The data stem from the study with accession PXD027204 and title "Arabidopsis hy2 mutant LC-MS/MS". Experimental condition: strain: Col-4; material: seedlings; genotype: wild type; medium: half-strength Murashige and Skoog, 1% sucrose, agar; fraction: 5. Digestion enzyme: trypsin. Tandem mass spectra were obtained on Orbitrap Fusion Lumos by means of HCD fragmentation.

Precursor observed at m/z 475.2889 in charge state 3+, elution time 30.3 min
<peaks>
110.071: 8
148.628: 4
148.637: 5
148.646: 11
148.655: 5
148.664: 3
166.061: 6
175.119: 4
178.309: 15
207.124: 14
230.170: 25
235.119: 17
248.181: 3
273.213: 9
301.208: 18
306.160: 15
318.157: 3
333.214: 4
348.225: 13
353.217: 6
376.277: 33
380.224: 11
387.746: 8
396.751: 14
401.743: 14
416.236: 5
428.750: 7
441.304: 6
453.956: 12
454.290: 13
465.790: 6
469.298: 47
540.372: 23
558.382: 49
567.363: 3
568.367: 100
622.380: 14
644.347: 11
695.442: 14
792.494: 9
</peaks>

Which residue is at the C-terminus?
K, lysine.

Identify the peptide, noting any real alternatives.
- [TMT6plex]-APAVPHM[Oxidation]VK[TMT6plex] | firm, 99%

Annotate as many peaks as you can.
110.071,H immonium
207.124,internal PH-CO
230.170,cleaved tag
235.119,internal PH
273.213,a1
301.208,b1
348.225,y4-CH4SO(2+)
376.277,y1
380.224,y4(2+)
396.751,y5-CH4SO(2+)
401.743,b6(2+)
428.750,y5(2+)
441.304,a3
453.956,precursor-CH4SO(3+)
454.290,precursor-CH4SO(3+) isotope
469.298,b3
540.372,a4
558.382,y3-CH4SO
568.367,b4
622.380,y3
695.442,y4-CH4SO
792.494,y5-CH4SO